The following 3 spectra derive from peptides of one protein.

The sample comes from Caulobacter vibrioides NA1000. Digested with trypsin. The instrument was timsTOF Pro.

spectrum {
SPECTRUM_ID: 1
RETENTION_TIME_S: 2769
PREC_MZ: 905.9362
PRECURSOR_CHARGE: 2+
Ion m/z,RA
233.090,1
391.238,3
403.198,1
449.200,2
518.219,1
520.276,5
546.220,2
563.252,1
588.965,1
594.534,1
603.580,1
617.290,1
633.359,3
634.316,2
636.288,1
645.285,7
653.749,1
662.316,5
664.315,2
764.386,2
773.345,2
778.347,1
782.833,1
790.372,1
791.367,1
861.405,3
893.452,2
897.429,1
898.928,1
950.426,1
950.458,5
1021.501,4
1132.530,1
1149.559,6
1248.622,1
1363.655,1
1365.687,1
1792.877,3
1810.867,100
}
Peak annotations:
391.238: y3+
520.276: y4+
633.359: y5+
893.452: y7+
950.458: y8+
1021.501: y9+
1149.559: y10+
1248.622: y11+
449.200: b4+
563.252: b5+
662.316: b6+
790.372: b7+
861.405: b8+
1132.530: y10-NH3+
546.220: b5-NH3+
645.285: b6-NH3+
773.345: b7-NH3+
634.316: a6+
897.429: parent-NH3++
1810.867: parent+
Proposed sequence: YGLDNVQAGEMLEFPK (0.99)

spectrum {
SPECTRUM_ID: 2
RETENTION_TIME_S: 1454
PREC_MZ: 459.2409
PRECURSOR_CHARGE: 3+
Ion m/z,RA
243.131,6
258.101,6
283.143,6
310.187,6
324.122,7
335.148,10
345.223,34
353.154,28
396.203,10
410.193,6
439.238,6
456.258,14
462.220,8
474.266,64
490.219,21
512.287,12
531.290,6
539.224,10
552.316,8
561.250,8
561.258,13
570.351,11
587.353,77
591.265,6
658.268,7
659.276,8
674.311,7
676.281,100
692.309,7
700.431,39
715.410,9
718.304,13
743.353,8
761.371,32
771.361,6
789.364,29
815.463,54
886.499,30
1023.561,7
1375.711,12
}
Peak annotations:
345.223: y3+
474.266: y4+
587.353: y5+
700.431: y6+
815.463: y7+
886.499: y8+
1023.561: y9+
512.287: y9++
353.154: b3+
490.219: b4+
561.250: b5+
676.281: b6+
789.364: b7+
456.258: y4-H2O+
335.148: b3-H2O+
658.268: b6-H2O+
771.361: b7-H2O+
462.220: a4+
761.371: a7+
1375.711: parent+
Proposed sequence: HSQHADLLEGIR (0.99)

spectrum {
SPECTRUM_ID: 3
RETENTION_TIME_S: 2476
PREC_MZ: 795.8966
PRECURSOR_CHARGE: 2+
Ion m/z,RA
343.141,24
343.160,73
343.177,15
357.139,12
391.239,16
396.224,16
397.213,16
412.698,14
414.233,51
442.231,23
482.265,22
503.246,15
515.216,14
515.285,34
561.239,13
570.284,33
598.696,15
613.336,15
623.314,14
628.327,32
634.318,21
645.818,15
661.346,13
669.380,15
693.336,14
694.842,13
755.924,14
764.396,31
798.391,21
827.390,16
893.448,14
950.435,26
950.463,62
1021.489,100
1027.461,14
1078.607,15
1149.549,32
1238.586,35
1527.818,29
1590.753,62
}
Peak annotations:
391.239: y3+
764.396: y6+
893.448: y7+
950.463: y8+
1021.489: y9+
1149.549: y10+
343.160: b3+
442.231: b4+
570.284: b5+
827.390: b8+
503.246: y4-NH3+
623.314: b6-H2O+
414.233: a4+
Proposed sequence: LDNVQAGEMLEFPK (0.99)

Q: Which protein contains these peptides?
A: ATP synthase subunit alpha (atpA, B8H5I2).

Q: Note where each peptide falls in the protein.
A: YGLDNVQAGEMLEFPK (42-57), LDNVQAGEMLEFPK (44-57), HSQHADLLEGIR (474-485).

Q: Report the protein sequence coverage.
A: Of 510 residues, they cover 28 (5%).